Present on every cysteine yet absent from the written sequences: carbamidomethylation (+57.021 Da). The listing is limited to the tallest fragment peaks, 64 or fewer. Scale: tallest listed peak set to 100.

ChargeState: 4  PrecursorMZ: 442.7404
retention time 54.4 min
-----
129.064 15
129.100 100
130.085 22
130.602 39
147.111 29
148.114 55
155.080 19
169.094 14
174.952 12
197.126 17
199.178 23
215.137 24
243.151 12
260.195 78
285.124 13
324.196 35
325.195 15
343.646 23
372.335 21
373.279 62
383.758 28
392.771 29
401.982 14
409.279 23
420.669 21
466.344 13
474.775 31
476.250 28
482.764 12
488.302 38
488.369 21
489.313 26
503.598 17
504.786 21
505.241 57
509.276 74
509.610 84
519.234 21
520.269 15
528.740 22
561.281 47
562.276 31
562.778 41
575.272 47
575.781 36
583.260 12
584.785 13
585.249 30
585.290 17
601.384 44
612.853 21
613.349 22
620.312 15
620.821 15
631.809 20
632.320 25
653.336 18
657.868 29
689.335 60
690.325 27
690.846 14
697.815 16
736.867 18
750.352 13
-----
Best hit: no confident match

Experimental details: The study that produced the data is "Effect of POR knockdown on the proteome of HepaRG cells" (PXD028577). Biological source: Homo sapiens. Experimental condition: strain: HepaRG; material: differentiated HepaRG cells; genotype: vector control. Digestion protease: trypsin. The mass spectrometer used for acquisition was 6550 iFunnel Q-TOF LC/MS.